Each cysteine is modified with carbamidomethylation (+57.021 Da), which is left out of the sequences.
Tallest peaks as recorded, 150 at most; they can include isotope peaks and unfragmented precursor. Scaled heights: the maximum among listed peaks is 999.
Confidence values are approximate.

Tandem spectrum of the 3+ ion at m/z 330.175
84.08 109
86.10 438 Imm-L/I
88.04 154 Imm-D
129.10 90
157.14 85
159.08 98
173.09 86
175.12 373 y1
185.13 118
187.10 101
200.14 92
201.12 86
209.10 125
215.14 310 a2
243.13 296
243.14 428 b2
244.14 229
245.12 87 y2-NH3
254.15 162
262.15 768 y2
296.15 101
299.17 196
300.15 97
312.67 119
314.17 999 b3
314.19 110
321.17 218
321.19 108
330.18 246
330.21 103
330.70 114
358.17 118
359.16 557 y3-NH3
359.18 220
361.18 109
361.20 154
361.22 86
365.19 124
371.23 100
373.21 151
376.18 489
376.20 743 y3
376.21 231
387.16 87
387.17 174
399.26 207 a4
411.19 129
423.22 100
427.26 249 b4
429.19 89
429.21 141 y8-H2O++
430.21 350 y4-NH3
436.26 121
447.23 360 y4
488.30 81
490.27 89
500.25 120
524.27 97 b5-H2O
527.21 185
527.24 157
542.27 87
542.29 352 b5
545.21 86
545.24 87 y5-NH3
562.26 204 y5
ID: LEALDANSR
Est. probability: 99%
Mods: none
Formula: C40H69N13O16
Monoisotopic mass: 987.4985 Da
Matched intensity: 52%
Bonds covered: 7 of 8
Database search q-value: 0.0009
Protein: Clathrin light chain A (CLTA, P09496)
Residues: 121-129
Organism: Homo sapiens
Order taken from the database: L1-E2

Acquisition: The specimen is from Homo sapiens. Enzyme used for proteolysis: trypsin. Acquisition was done on TripleTOF 5600.